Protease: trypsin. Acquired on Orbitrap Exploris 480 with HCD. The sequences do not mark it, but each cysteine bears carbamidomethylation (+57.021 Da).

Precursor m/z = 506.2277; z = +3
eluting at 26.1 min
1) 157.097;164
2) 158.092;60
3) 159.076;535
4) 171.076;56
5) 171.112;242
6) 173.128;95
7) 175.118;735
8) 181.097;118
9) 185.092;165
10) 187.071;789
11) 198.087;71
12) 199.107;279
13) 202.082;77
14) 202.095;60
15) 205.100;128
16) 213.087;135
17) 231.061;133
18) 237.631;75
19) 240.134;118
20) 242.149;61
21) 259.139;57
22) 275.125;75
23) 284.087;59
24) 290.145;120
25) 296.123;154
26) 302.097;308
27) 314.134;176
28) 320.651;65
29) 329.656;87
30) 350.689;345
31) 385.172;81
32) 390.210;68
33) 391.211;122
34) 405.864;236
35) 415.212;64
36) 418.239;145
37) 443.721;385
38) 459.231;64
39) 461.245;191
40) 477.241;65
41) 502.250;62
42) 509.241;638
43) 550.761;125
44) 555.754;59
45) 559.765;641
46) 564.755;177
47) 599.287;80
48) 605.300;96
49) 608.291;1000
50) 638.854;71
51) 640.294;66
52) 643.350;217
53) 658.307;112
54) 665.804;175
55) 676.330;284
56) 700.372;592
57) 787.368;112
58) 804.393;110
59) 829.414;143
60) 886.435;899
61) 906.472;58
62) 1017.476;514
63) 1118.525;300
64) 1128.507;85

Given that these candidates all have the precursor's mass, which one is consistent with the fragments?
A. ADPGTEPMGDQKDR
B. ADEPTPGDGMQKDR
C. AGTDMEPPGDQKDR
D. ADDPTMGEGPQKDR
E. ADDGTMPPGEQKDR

The answer is D, ADDPTMGEGPQKDR.

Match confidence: near certain, 99%
Peaks accounted for: y1-NH3 = 158.092, a2 = 159.076, internal PT-CO = 171.112, y1 = 175.118, internal PT-H2O = 181.097, internal DP-CO = 185.092, b2 = 187.071, internal PT = 199.107, internal DP = 213.087, internal DD = 231.061, b3-H2O = 284.087, y2 = 290.145, internal DPT-H2O = 296.123, b3 = 302.097, internal DPT = 314.134, y6++ = 350.689, y11+++ = 405.864, y7++ = 415.212, y3 = 418.239, y8++ = 443.721, y9++ = 509.241, y10-H2O++ = 550.761, y10++ = 559.765, y11-H2O++ = 599.287, y11++ = 608.291, y5 = 643.350, y12++ = 665.804, y6 = 700.372, y7 = 829.414, y8 = 886.435, y9 = 1017.476, y10 = 1118.525